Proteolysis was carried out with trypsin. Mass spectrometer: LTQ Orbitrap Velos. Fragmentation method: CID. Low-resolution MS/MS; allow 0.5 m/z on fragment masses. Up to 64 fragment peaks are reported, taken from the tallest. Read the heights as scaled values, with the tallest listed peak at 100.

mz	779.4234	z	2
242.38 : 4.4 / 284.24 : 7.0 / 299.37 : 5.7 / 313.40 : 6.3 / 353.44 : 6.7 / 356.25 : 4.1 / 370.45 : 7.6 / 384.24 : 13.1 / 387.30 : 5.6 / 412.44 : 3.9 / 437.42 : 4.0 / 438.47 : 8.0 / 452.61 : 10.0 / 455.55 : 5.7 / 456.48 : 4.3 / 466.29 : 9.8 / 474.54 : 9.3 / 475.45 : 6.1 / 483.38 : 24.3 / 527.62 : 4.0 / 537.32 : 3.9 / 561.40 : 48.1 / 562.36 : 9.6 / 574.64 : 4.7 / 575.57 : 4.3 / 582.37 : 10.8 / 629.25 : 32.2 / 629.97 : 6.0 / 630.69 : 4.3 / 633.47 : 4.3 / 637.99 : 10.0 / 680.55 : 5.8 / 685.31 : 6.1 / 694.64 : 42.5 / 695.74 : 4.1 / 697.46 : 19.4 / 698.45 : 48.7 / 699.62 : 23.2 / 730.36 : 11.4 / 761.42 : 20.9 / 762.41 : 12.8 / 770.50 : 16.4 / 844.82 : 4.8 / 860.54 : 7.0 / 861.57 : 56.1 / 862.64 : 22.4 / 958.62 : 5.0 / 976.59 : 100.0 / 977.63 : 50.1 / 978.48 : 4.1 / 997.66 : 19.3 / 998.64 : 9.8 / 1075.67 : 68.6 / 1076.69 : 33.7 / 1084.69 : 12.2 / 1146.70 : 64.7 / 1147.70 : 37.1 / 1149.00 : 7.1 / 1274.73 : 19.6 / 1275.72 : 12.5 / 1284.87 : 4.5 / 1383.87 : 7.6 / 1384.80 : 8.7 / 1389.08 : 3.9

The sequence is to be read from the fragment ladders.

The 2+ precursor at m/z 779.4234 corresponds to a neutral mass of 1556.832 Da.

Reading the y ions from the C-terminus, with water plus a proton (19.018) as the start:
y? 387.30: +368.28 = a stretch that the mass alone does not identify
y? 474.54: +87.24 = S
y? 561.40: +86.86 = S
y? 698.45: +137.05 = H
y? 861.57: +163.12 = Y
y? 976.59: +115.02 = D
y? 1075.67: +99.08 = V
y? 1146.70: +71.03 = A
y? 1274.73: +128.03 = K/Q
Last y ion to whole peptide (MH+): 283.11 = a gap, perhaps P + W

b series | from N-terminus | start H+ (1.007):
b? 284.24: +283.23 = a gap, perhaps P + W
b? 412.44: +128.20 = K/Q
b? 483.38: +70.94 = A
b? 582.37: +98.99 = V
b? 697.46: +115.09 = D
b? 860.54: +163.08 = Y
b? 997.66: +137.12 = H
b? 1084.69: +87.03 = S
b? 1284.87: +200.18 = a gap, perhaps A + E, or L/I + S, or T + V
b? 1383.87: +99.00 = V
What is left from the last b ion to MH+ less water: 155.96 = R

Between the cleavages of b 1284.87 and y 387.30, by the precursor mass: 113.32 = L/I

Combined: (283.23 Da)(K/Q)AVDYHSSLVR. These steps give only the mass of each gap. I and L are not distinguished.

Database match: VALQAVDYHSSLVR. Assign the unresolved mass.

- VAL: calculated 283.190, observed 283.23
Its calculated mass is 1556.831 Da, and the precursor gives 1556.832.

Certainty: 0.99
Assignments: {"387.30": "y3", "474.54": "y4", "561.40": "y5", "698.45": "y6", "861.57": "y7", "976.59": "y8", "1075.67": "y9", "1146.70": "y10", "1274.73": "y11", "637.99": "y11++", "694.64": "y12++", "730.36": "y13++", "284.24": "b3", "412.44": "b4", "483.38": "b5", "582.37": "b6", "697.46": "b7", "860.54": "b8", "997.66": "b9", "1084.69": "b10", "1284.87": "b12", "1383.87": "b13", "370.45": "y3-NH3", "958.62": "y8-H2O", "466.29": "b5-NH3", "384.24": "a4", "770.50": "precursor-H2O++", "562.36": "y5 isotope", "699.62": "y6 isotope", "862.64": "y7 isotope", "977.63": "y8 isotope", "998.64": "b9 isotope", "1076.69": "y9 isotope", "1147.70": "y10 isotope", "1275.72": "y11 isotope"}